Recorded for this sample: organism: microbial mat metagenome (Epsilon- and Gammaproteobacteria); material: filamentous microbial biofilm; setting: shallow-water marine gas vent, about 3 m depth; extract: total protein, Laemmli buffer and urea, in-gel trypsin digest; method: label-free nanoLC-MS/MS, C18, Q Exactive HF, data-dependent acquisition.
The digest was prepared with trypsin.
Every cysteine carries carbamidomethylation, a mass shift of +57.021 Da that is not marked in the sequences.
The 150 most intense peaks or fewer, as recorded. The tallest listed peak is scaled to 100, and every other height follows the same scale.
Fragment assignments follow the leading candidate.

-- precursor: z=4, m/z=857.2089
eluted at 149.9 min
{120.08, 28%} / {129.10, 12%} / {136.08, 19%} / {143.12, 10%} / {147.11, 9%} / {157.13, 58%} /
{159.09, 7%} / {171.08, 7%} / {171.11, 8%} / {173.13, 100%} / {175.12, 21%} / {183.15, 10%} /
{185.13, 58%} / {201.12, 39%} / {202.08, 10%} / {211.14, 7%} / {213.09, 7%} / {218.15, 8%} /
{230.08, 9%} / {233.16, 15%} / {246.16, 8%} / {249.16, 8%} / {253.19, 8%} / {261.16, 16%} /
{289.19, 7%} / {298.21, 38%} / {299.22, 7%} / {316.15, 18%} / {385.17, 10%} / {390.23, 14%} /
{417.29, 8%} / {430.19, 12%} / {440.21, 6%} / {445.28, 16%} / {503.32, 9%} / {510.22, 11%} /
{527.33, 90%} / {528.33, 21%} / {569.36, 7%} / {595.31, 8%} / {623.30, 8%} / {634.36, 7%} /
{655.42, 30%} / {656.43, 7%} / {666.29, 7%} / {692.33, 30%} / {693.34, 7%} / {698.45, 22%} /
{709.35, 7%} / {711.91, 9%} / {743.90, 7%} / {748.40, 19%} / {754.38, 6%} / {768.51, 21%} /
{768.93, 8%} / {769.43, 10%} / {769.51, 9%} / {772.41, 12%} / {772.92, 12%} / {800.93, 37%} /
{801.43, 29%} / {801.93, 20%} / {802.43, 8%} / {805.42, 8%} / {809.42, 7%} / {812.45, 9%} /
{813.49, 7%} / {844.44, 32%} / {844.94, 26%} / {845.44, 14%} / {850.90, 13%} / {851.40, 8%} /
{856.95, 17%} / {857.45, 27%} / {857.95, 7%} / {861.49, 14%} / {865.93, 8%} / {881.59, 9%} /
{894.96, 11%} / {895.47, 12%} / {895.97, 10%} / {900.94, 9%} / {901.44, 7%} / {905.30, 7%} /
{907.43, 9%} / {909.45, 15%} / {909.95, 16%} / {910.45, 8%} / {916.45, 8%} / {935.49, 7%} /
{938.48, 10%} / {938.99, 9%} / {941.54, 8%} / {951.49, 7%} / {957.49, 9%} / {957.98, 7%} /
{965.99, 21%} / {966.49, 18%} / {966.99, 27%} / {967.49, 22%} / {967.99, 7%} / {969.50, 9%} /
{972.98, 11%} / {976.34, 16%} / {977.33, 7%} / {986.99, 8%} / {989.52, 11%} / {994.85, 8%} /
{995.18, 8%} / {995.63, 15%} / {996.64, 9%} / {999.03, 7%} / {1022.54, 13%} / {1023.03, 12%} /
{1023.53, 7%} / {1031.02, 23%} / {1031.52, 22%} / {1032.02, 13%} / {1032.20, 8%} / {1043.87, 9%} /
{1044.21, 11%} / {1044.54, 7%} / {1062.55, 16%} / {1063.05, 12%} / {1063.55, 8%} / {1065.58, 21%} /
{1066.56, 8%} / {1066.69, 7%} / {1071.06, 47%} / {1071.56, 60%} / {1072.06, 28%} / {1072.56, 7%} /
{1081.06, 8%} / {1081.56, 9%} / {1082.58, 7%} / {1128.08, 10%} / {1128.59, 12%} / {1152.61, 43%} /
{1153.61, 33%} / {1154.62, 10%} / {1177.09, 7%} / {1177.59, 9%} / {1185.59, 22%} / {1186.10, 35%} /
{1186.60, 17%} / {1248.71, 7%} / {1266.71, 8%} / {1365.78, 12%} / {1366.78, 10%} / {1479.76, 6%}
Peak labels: 173.13 is a2; 527.33 is y5; 201.12 is b2; 800.93 is y16 2+; 844.44 is y17 2+; 655.42 is y6; 801.43 is y16 2+ M+1; 120.08 is immonium F; 844.94 is y17 2+ M+1; 175.12 is y1; 528.33 is y5 M+1; 768.51 is y7; 801.93 is y16 2+ M+2; 995.63 is y9; 845.44 is y17 2+ M+2; 895.47 is y18 2+ M+1; 772.92 is y15 2+ M+1; 772.41 is y15 2+; 894.96 is y18 2+; 895.97 is y18 2+ M+2; 202.08 is int. SGG; 769.43 is y16-CH4SO 2+ M+1; 711.91 is y14-CH4SO 2+; 812.45 is y17-CH4SO 2+; 769.51 is y7 M+1; 996.64 is y9 M+1; 881.59 is y8; 802.43 is y16 2+ M+3; 768.93 is y16-CH4SO 2+; 246.16 is y2; 743.90 is y14 2+; 569.36 is y11 2+; 656.43 is y6 M+1; 951.49 is y29 3+
Sequences that fit:
- SIIFIDEIHTLVGAGATSGGSM[Oxidation]DAANLLKPALAR: high, 90%
Monoisotopic mass: 3424.8024 Da; Matched intensity: 31%; Bond coverage: 15 of 33; Measured neutral mass: 3424.806 Da